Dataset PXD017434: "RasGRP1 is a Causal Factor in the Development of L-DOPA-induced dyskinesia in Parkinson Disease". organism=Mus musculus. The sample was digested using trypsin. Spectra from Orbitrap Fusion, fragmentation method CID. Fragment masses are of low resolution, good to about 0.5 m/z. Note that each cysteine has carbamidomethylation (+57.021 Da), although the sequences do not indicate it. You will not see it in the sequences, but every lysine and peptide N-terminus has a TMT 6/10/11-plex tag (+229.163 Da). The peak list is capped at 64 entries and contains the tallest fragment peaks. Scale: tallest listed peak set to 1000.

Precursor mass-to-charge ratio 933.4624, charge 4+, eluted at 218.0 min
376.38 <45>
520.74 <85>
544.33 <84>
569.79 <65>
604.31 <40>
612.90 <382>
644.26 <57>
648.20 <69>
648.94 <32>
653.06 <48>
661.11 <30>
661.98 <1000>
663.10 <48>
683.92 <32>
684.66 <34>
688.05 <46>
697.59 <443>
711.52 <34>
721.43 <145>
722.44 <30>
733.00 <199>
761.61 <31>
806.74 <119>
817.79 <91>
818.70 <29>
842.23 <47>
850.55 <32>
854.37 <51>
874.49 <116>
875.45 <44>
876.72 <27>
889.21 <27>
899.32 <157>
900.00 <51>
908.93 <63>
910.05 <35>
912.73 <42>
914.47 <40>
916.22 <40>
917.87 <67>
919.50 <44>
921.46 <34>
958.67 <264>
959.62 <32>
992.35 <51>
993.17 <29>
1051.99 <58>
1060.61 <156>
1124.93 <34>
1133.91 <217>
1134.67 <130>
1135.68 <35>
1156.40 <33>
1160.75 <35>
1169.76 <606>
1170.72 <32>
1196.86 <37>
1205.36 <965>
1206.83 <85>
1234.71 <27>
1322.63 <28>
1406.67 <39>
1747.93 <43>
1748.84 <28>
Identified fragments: {"661.98": "y11(2+)", "1205.36": "b22(2+)", "1169.76": "b21(2+)", "697.59": "y12(2+)", "612.90": "y11-H3PO4(2+)", "958.67": "b17-H2O(2+)", "1133.91": "b20(2+)", "733.00": "y13(2+)", "899.32": "y16(2+)", "1060.61": "b19(2+)", "721.43": "b5", "806.74": "y14(2+)", "874.49": "b15(2+)", "817.79": "b14(2+)", "520.74": "y9-H3PO4(2+)", "544.33": "y3", "569.79": "y9(2+)", "376.38": "y1", "919.50": "a7", "1747.93": "b15", "604.31": "b4-H2O", "1406.67": "b12", "1160.75": "b21-H2O(2+)", "711.52": "y4", "1156.40": "b22-H3PO4(2+)", "683.92": "y13-H3PO4(2+)", "850.55": "y16-H3PO4(2+)", "722.44": "b5+i", "1748.84": "b15+i", "1322.63": "y11", "1234.71": "b10"}
Candidate: GAS(ph)PVPESSLTADLLSVDAFAAPSPASTAS(ph)PAK
Reliability: high
Mass error: +0.2 ppm; Share of listed intensity explained: 79%; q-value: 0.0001; From protein: Clathrin coat assembly protein AP180 (Snap91, Q61548); Organism: Mus musculus; Precursor neutral mass: 3729.820 Da